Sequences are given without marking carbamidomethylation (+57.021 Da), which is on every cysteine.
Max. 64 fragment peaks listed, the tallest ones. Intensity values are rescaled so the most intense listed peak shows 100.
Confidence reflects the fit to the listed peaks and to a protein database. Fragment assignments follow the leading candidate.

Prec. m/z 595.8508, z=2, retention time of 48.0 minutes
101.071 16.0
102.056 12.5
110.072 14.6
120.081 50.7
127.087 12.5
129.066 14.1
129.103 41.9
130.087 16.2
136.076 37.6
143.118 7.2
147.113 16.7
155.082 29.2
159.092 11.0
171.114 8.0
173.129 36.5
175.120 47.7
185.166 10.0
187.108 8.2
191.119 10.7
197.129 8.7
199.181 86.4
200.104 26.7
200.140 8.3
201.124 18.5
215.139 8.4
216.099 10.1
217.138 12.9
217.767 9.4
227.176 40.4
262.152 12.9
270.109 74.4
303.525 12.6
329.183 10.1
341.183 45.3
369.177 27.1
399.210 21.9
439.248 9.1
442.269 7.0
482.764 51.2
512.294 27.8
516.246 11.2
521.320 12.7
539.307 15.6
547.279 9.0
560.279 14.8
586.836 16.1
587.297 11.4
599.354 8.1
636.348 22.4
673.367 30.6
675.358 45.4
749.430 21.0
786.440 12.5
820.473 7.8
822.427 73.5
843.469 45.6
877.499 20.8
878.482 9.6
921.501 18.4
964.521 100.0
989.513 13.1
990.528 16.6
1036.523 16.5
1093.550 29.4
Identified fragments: y1 (175.120); y4 (521.320); y5 (636.348); y6 (749.430); y7 (820.473); y8 (877.499); y8 2+ (439.248); y9 (964.521); y9 2+ (482.764); y10 2+ (539.307); b2 (227.176); b5 (442.269); a2 (199.181); precursor-H2O 2+ (586.836); internal SGA (216.099); internal LSGA (329.183); imm F (120.081)
Candidates:
  LLSGALDAFKR 99%
Modified residues: none | Elemental formula: C54H91N15O15 | Calculated monoisotopic mass: 1189.6819 Da | Bonds covered: 8 of 10 | Protein: 6,7-dimethyl-8-ribityllumazine synthase (ribE, A0ABT6THV8) | Order not shown by the fragments: A8-K10

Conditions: Sampled organism(s): Cohnella sp. Sample conditions: strain: 56 VKM B-36720; genome: JAZDQE000000000; material: culture supernatant (secretome); extract: in-gel tryptic digest. Peptides were generated by digestion with trypsin. Instrument: Q Exactive HF (fragmentation by HCD).